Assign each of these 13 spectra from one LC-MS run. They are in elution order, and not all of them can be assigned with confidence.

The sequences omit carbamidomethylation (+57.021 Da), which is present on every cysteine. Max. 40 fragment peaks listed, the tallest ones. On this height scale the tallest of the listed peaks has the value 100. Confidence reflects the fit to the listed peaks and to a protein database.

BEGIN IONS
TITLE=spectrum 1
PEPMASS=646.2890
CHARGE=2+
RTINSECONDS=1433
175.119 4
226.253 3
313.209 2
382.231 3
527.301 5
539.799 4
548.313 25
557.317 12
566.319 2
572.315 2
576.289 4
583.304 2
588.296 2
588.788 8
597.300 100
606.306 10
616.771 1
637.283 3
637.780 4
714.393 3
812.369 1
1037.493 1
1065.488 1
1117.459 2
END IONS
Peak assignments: 175.119 (y1), 812.369 (y6), 313.209 (b2), 1117.459 (b8), 714.393 (y6-H3PO4), 1037.493 (y8-H3PO4), 382.231 (b3-H3PO4), 597.300 (prec-H3PO4(2+)), 637.283 (prec-H2O(2+)), 637.780 (prec-NH3(2+))
Shortlist:
#1 RRS[Phospho]PS[Phospho]PLYR [near certain]
PTMs: phosphorylation on S3 and phosphorylation on S5 | Measured neutral mass: 1290.563 Da | Order not fixed by the main ion series: P4-Y8

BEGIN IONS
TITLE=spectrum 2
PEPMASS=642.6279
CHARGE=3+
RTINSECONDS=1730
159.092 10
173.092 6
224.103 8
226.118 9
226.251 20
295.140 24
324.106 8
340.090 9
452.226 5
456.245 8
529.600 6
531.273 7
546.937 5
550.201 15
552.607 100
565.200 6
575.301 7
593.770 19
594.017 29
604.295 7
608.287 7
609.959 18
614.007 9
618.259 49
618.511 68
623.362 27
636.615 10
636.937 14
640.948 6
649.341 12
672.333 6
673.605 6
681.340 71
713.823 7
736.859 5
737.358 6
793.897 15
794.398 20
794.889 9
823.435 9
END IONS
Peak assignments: 823.435 (y8), 575.301 (y12(2+)), 681.340 (y14(2+)), 793.897 (y16(2+)), 529.600 (y16(3+)), 173.092 (b2), 340.090 (b3), 565.200 (b5), 649.341 (y14-CH4SO(2+)), 672.333 (y14-H2O(2+)), 736.859 (y15-NH3(2+)), 737.358 (y15-NH3(2+) isotope), 794.398 (y16(2+) isotope)
Shortlist:
#1 ATS[Phospho]PQPDGPTAGGSLKSM[Oxidation]K [very likely]
PTMs: phosphorylation on S3 and oxidation on M18 | Measured neutral mass: 1924.862 Da | Order not fixed by the main ion series: A1-T2, P4-Q5, P6-D7, G8-A11, G12-K19

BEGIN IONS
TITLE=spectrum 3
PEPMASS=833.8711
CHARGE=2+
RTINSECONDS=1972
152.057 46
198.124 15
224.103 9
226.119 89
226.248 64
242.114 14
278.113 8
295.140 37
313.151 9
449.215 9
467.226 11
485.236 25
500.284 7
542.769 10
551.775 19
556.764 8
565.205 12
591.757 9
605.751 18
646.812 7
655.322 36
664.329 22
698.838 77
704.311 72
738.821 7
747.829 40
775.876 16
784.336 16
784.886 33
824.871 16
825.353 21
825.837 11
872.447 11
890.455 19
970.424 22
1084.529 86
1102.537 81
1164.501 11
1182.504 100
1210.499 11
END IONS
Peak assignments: 970.424 (y10), 1182.504 (y12), 591.757 (y12(2+)), 704.311 (y14(2+)), 747.829 (y15(2+)), 485.236 (b5), 872.447 (y10-H3PO4), 1084.529 (y12-H3PO4), 1164.501 (y12-H2O), 542.769 (y12-H3PO4(2+)), 655.322 (y14-H3PO4(2+)), 698.838 (y15-H3PO4(2+)), 738.821 (y15-H2O(2+)), 242.114 (b3-H2O), 467.226 (b5-H2O), 784.886 (prec-H3PO4(2+)), 824.871 (prec-H2O(2+)), 825.353 (prec-NH3(2+)), 198.124 (int. PQ-CO), 226.119 (int. PQ), 295.140 (int. SPQ-H2O), 313.151 (int. SPQ)
Shortlist:
#1 ATSPQPDGPSSTGGS[Phospho]LK [toss-up]
#2 ATSPQPDGPSS[Phospho]TGGSLK [long shot]
#3 ATSPQPDGPS[Phospho]STGGSLK [long shot]
#4 ATSPQPDGPSST[Phospho]GGSLK [long shot]
The peaks do not settle the modification site.
Measured neutral mass: 1665.728 Da

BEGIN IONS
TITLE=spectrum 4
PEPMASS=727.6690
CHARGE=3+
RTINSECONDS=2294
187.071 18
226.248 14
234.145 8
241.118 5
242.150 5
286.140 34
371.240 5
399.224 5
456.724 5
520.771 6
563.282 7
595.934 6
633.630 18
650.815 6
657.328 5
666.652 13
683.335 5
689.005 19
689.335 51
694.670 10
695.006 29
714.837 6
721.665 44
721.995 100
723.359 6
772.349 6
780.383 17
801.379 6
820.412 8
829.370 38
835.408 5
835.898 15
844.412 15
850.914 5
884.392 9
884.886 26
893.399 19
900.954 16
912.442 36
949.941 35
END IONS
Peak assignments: 234.145 (y2), 912.442 (y8), 456.724 (y8(2+)), 520.771 (y9(2+)), 650.815 (y11(2+)), 801.379 (y14(2+)), 850.914 (y15(2+)), 683.335 (y6-NH3), 695.006 (prec-H3PO4(3+)), 721.665 (prec-H2O(3+)), 721.995 (prec-NH3(3+))
Shortlist:
#1 QGS[Phospho]KVSVDMEKPDVTHESK [very likely]
PTMs: phosphorylation on S3 | Measured neutral mass: 2179.985 Da | Order not fixed by the main ion series: Q1-K4, S6-D8, M9-E10, P12-E17, S18-K19

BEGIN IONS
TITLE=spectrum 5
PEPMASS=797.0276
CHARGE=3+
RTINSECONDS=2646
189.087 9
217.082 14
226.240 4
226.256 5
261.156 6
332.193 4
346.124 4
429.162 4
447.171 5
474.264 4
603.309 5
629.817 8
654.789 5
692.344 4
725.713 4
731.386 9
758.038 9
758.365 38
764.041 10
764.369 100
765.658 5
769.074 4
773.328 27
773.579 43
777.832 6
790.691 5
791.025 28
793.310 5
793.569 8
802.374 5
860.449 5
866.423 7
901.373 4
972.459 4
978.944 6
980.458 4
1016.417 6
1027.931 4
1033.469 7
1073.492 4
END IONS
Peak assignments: 261.156 (y2), 332.193 (y3), 474.264 (y5), 603.309 (y6), 860.449 (y8), 217.082 (b2), 346.124 (b3), 447.171 (b4), 1033.469 (b9), 629.817 (y12-H3PO4(2+)), 777.832 (y14-H2O(2+)), 802.374 (y15-H3PO4(2+)), 866.423 (y16-H3PO4(2+)), 429.162 (b4-H2O), 980.458 (b18-H3PO4(2+)), 189.087 (a2), 764.369 (prec-H3PO4(3+)), 791.025 (prec-H2O(3+))
Shortlist:
#1 SEETLKETDTES[Phospho]VEKEAAANK [likely]
#2 SEETLKETDT[Phospho]ESVEKEAAANK [long shot]
The peaks do not settle the modification site.
Measured neutral mass: 2388.061 Da

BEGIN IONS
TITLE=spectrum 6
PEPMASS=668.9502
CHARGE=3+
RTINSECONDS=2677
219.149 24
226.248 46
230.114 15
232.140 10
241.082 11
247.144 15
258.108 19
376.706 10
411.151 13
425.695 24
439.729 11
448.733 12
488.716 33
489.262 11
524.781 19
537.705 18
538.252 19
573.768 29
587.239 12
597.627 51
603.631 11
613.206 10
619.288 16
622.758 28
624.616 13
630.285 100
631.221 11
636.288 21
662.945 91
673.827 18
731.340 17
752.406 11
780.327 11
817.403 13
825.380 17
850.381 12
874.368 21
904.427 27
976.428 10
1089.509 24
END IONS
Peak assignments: 232.140 (y2), 850.381 (y7), 425.695 (y7(2+)), 537.705 (y9(2+)), 587.239 (y10(2+)), 622.758 (y11(2+)), 780.327 (y14(2+)), 874.368 (y16(2+)), 258.108 (b2), 752.406 (y7-H3PO4), 376.706 (y7-H3PO4(2+)), 976.428 (y9-H3PO4), 488.716 (y9-H3PO4(2+)), 538.252 (y10-H3PO4(2+)), 573.768 (y11-H3PO4(2+)), 673.827 (y13-H3PO4(2+)), 731.340 (y14-H3PO4(2+)), 825.380 (y16-H3PO4(2+)), 241.082 (b2-NH3), 631.221 (b6-NH3), 230.114 (a2), 636.288 (prec-H3PO4(3+)), 662.945 (prec-H2O(3+))
Shortlist:
#1 QESTDSLAVGS[Phospho]PPKS[Phospho]EGR [very likely]
PTMs: phosphorylation on S11 and phosphorylation on S15 | Measured neutral mass: 2003.829 Da | Order not fixed by the main ion series: Q1-E2, S3-T4, D5-L7, G10-S11, P12-E16, G17-R18

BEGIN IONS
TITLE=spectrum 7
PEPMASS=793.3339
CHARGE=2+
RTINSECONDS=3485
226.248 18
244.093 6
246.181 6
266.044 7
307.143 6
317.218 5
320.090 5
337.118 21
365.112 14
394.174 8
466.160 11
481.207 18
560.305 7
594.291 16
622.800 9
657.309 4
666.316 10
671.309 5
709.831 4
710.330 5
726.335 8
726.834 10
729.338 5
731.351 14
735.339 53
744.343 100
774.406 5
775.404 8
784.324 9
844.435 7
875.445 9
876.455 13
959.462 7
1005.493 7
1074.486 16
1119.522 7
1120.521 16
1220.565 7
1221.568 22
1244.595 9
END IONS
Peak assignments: 307.143 (y2), 394.174 (y3), 481.207 (y4), 594.291 (y5), 731.351 (y6), 844.435 (y7), 959.462 (y8), 1074.486 (y9), 1244.595 (y11), 622.800 (y11(2+)), 666.316 (y12(2+)), 709.831 (y13(2+)), 657.309 (y12-H2O(2+)), 244.093 (b3-H3PO4), 744.343 (prec-H3PO4(2+)), 784.324 (prec-H2O(2+)), 710.330 (y13(2+) isotope)
Shortlist:
#1 S[Phospho]SSGLDDLHLSSCK [likely]
#2 SSS[Phospho]GLDDLHLSSCK [long shot]
#3 SS[Phospho]SGLDDLHLSSCK [long shot]
The peaks do not settle the modification site.
Measured neutral mass: 1584.653 Da

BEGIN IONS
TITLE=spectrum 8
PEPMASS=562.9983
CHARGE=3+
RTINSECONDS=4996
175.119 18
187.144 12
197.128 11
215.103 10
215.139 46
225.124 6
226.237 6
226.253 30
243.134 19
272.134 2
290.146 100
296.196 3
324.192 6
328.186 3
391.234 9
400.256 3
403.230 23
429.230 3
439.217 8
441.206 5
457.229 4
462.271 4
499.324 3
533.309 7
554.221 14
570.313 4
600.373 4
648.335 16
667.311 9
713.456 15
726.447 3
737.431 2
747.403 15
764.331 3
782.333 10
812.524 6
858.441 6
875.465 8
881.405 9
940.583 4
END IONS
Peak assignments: 391.234 (y3), 462.271 (y4), 533.309 (y5), 648.335 (y6), 747.403 (y7), 875.465 (y8), 215.139 (b2), 600.373 (b6), 713.456 (b7), 812.524 (b8), 940.583 (b9), 858.441 (y8-NH3), 429.230 (y8-H2O(2+)), 197.128 (b2-H2O), 296.196 (b3-H2O), 187.144 (a2), 400.256 (int. KSAI)
Shortlist:
#1 TLVKSAIVQVDAAPFK [near certain]
PTMs: none | Measured neutral mass: 1685.973 Da | Order not fixed by the main ion series: T1-L2, V3-A6, P14-K16

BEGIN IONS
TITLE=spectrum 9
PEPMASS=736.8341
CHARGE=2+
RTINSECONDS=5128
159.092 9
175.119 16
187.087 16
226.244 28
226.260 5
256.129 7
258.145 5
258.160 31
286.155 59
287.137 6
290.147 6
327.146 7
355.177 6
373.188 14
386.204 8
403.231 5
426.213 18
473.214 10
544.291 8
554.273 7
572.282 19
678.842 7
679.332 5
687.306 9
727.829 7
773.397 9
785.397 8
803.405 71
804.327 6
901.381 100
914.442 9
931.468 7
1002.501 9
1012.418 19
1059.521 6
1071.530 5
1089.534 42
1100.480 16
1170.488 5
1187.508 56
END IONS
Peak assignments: 175.119 (y1), 290.147 (y2), 403.231 (y3), 804.327 (y6), 901.381 (y7), 1100.480 (y9), 1187.508 (y10), 687.306 (y11(2+)), 286.155 (b2), 373.188 (b3), 572.282 (b5), 386.204 (y3-NH3), 803.405 (y7-H3PO4), 931.468 (y8-H3PO4), 1012.418 (y8-NH3), 1002.501 (y9-H3PO4), 1089.534 (y10-H3PO4), 1170.488 (y10-NH3), 355.177 (b3-H2O), 426.213 (b4-H2O), 554.273 (b5-H2O), 258.160 (a2), 544.291 (a5), 727.829 (prec-H2O(2+)), 287.137 (int. SAQ), 473.214 (int. WSAQ), 159.092 (immonium W)
Shortlist:
#1 VWSAQPFSS[Phospho]LDR [toss-up]
#2 VWSAQPFS[Phospho]SLDR [toss-up]
The peaks do not settle the modification site.
Measured neutral mass: 1471.654 Da

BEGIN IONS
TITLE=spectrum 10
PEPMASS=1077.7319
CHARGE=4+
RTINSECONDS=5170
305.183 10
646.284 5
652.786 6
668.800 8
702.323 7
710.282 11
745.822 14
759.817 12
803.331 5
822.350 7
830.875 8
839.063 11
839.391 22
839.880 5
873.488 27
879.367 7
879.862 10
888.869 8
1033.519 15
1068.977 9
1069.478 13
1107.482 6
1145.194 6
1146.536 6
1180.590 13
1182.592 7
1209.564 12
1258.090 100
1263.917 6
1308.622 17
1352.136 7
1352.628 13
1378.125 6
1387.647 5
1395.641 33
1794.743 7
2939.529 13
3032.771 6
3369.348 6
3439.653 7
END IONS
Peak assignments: 305.183 (y3), 873.488 (y8), 1033.519 (y9), 1180.590 (y10), 1209.564 (y21(2+)), 1258.090 (y22(2+)), 839.063 (y22(3+)), 1352.136 (y24(2+)), 1395.641 (y25(2+)), 710.282 (b12(2+)), 759.817 (b13(2+)), 803.331 (b14(2+)), 888.869 (b16-NH3(2+)), 839.391 (y22(3+) isotope), 1352.628 (y24(2+) isotope)
Shortlist:
#1 STSFQNKPY[Phospho]DNGVSSTPPSTTHNESQQQFCPVCLVSAK [toss-up]
#2 STS[Phospho]FQNKPYDNGVSSTPPSTTHNESQQQFCPVCLVSAK [long shot]
#3 S[Phospho]TSFQNKPYDNGVSSTPPSTTHNESQQQFCPVCLVSAK [long shot]
#4 ST[Phospho]SFQNKPYDNGVSSTPPSTTHNESQQQFCPVCLVSAK [long shot]
The peaks do not settle the modification site.
Measured neutral mass: 4306.898 Da

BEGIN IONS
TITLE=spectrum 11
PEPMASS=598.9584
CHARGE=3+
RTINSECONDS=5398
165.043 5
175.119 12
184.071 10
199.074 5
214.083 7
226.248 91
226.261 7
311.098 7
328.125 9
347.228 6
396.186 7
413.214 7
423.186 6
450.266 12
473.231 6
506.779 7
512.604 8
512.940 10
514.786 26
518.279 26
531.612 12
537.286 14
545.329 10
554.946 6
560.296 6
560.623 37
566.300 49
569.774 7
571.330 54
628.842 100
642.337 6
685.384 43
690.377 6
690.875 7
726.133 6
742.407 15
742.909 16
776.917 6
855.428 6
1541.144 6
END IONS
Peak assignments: 175.119 (y1), 450.266 (y7(2+)), 514.786 (y8(2+)), 571.330 (y9(2+)), 628.842 (y10(2+)), 685.384 (y11(2+)), 742.407 (y12(2+)), 776.917 (y13-H3PO4(2+)), 214.083 (b3-H3PO4), 328.125 (b4-H3PO4), 566.300 (prec-H3PO4(3+)), 742.909 (y12(2+) isotope)
Shortlist:
#1 SGS[Phospho]NLDIENMRPLIR [very likely]
#2 S[Phospho]GSNLDIENMRPLIR [long shot]
The peaks do not settle the modification site.
PTMs: phosphorylation on S3 | Measured neutral mass: 1793.853 Da | Order not fixed by the main ion series: S1-S3, N9-I14

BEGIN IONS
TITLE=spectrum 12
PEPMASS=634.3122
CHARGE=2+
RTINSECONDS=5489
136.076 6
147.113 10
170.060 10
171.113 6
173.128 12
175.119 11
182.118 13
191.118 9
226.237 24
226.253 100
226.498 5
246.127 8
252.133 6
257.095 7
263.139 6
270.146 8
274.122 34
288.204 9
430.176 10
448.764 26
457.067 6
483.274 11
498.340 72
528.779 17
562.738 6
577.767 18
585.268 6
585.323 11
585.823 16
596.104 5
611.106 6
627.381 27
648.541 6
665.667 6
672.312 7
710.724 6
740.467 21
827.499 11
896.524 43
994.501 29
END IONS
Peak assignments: 175.119 (y1), 288.204 (y2), 498.340 (y4), 627.381 (y5), 740.467 (y6), 827.499 (y7), 994.501 (y8), 577.767 (y9(2+)), 274.122 (b2), 896.524 (y8-H3PO4), 448.764 (y8-H3PO4(2+)), 528.779 (y9-H3PO4(2+)), 430.176 (b4-H3PO4), 246.127 (a2), 585.323 (prec-H3PO4(2+)), 585.823 (prec-H3PO4(2+) isotope)
Shortlist:
#1 LCS[Phospho]SLEPILR [very likely]
PTMs: phosphorylation on S3 | Measured neutral mass: 1266.610 Da | Order not fixed by the main ion series: P7-I8

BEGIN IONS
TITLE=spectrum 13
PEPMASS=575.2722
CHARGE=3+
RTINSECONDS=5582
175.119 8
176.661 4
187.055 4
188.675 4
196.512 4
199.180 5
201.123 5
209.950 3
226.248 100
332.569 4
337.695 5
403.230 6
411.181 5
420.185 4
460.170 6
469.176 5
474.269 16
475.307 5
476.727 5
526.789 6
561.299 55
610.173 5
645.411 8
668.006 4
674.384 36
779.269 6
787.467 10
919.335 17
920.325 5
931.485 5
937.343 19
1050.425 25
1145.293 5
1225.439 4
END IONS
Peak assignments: 175.119 (y1), 403.230 (y3), 474.269 (y4), 561.299 (y5), 674.384 (y6), 337.695 (y6(2+)), 787.467 (y7), 779.269 (b6), 937.343 (b8), 469.176 (b8(2+)), 1050.425 (b9), 919.335 (b8-H2O), 420.185 (b8-H3PO4(2+)), 460.170 (b8-H2O(2+)), 476.727 (b9-H3PO4(2+)), 201.123 (int. IS)
Shortlist:
#1 DRNS[Phospho]PESAIISAIDR [near certain]
PTMs: phosphorylation on S4 | Measured neutral mass: 1722.795 Da | Order not fixed by the main ion series: D1-E6, S7-A8, I13-D14

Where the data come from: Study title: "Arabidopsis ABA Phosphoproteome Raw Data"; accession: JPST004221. Sample from Arabidopsis thaliana. Sample conditions: strain: Col-0; genotype: wild type; material: root; treatment: abscisic acid (ABA); dose: 50 µM; time: 0 min; extract: phosphopeptide enrichment (HAMMOC). Protease used: trypsin. How were the spectra acquired? On Q Exactive, using HCD.